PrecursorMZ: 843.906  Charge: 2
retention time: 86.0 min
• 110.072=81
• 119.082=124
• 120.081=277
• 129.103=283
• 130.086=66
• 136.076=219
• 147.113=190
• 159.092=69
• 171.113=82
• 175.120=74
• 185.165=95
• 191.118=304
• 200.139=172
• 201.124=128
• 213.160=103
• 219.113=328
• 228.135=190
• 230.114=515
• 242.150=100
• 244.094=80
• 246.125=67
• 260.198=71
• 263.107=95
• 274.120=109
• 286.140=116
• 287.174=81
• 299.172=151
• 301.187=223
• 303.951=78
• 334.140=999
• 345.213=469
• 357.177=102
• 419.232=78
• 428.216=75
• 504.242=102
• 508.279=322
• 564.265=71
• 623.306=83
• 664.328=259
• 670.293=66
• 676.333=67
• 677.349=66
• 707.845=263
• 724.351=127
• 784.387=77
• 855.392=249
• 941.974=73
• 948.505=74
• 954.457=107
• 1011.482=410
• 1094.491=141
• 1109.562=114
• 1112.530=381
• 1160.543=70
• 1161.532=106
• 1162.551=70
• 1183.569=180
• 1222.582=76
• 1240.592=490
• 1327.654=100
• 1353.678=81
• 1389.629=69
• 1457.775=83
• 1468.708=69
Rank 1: AFDLGATGVMTDYPTK (0.99)
Mods: none; Calculated mass: 1685.7971 Da; Backbone bonds with an ion: 13 of 15; Organism: Mus musculus; Stretches of unproven order: A1-F2, P14-T15
Ion assignments:
mz,ion
120.08,imm F
129.10,y1-H2O
130.09,y1-NH3
136.08,imm Y
147.11,y1
171.11,internal LG
191.12,a2
219.11,b2
230.11,internal GAT
242.15,internal LGA
286.14,internal DLG
334.14,b3
345.21,y3
357.18,internal DLGA
504.24,b5
508.28,y4
623.31,y5
676.33,b7
677.35,y13++
724.35,y6
855.39,y7
954.46,y8
1011.48,y9
1112.53,y10
1161.53,b12-H2O
1183.57,y11
1222.58,y12-H2O
1240.59,y12
1353.68,y13
1468.71,y14

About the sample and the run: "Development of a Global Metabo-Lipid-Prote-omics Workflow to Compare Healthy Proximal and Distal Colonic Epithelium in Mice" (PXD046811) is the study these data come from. The sample was prepared from Mus musculus. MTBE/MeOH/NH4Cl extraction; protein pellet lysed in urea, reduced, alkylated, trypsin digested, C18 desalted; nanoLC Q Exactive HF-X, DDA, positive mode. Sample details: genotype: wild type; health: healthy. Proteins were digested with trypsin. The instrument in this experiment was Q Exactive HF-X; ions were fragmented by HCD.